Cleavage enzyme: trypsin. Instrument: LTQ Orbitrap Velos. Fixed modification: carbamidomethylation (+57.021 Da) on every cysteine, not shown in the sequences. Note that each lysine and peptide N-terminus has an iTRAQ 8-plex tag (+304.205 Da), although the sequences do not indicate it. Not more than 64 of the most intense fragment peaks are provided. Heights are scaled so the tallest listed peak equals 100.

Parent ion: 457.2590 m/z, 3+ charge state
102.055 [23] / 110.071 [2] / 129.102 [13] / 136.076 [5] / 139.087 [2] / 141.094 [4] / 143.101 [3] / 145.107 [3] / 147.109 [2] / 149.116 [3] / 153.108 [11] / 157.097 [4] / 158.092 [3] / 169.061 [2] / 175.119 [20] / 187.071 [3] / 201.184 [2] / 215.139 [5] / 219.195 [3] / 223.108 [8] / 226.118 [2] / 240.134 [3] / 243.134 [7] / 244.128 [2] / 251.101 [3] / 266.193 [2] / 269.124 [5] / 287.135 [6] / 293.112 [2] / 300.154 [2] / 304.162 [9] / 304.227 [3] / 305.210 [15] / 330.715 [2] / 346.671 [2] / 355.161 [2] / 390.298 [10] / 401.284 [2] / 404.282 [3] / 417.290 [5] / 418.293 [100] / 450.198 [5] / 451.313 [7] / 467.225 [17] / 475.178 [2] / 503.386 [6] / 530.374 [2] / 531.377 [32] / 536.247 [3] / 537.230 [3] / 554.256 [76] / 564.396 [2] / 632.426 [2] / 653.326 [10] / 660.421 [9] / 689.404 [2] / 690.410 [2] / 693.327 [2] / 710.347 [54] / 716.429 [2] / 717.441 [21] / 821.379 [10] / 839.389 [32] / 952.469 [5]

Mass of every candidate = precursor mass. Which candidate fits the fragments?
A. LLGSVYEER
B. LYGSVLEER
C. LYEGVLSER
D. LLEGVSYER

The answer is D.

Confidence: confident
Peak annotations: 102.06 -> imm E, 129.10 -> int GV-CO, 136.08 -> imm Y, 157.10 -> int GV, 158.09 -> y1-NH3, 169.06 -> int EG-H2O, 175.12 -> y1, 187.07 -> int EG, 215.14 -> int LE-CO, 223.11 -> int SY-CO, 226.12 -> int GVS-H2O, 243.13 -> int LE, 244.13 -> int GVS, 251.10 -> int SY, 287.14 -> y2-NH3, 293.11 -> int YE, 300.15 -> int LEG, 304.16 -> y2, 305.21 -> cleaved tag, 346.67 -> y6-H2O++, 390.30 -> a1, 418.29 -> b1, 450.20 -> y3-NH3, 467.23 -> y3, 503.39 -> a2, 531.38 -> b2, 536.25 -> y4-H2O, 537.23 -> y4-NH3, 554.26 -> y4, 632.43 -> a3, 653.33 -> y5, 660.42 -> b3, 693.33 -> y6-NH3, 710.35 -> y6, 717.44 -> b4, 821.38 -> y7-H2O, 839.39 -> y7, 952.47 -> y8